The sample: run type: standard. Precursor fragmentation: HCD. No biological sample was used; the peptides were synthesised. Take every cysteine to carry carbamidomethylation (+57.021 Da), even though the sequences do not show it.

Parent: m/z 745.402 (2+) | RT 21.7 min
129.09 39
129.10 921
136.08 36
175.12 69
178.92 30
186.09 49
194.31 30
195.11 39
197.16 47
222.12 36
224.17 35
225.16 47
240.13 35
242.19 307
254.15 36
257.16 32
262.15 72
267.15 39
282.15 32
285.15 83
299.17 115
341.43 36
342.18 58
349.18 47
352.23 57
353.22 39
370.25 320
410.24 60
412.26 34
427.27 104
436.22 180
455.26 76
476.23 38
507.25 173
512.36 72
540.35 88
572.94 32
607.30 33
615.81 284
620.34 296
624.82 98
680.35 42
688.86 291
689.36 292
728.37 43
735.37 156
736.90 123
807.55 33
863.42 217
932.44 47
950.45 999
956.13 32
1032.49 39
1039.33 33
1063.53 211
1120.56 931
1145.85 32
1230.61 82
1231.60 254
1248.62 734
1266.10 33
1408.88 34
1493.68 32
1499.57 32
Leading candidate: LKQGISQDLASSSR
Assignment confidence: 99%
Modified residues: none
Elemental formula: C61H108N20O23
Calculated mass: 1488.7896 Da
Backbone bonds with an ion: 13 of 13
Observed mass: 1488.789 Da
Order not fixed by the main ion series: none
Fragment assignments: y1 +R at 175.12 | y2 +S at 262.15 | y3 +S at 349.18 | y4 +S at 436.22 | y5 +A at 507.25 | y6 +L at 620.34 | y7 +D at 735.37 | y8 +Q at 863.42 | y9 +S at 950.45 | y10 +I at 1063.53 | y11 +G at 1120.56 | y12 +Q at 1248.62 | y12++ at 624.82 | y13++ +K at 688.86 | b2 +LK at 242.19 | b3 +Q at 370.25 | b4 +G at 427.27 | b5 +I at 540.35 | y9-H2O at 932.44 | y12-H2O at 1230.61 | y12-NH3 at 1231.60 | y12-H2O++ at 615.81 | y13-NH3++ at 680.35 | b2-H2O at 224.17 | b2-NH3 at 225.16 | b3-H2O at 352.23 | b3-NH3 at 353.22 | b4-NH3 at 410.24 | a5 at 512.36 | precursor-NH3++ at 736.90 | internal QG at 186.09 | internal KQ at 257.16 | internal QGI at 299.17 | y13++ M+1 at 689.36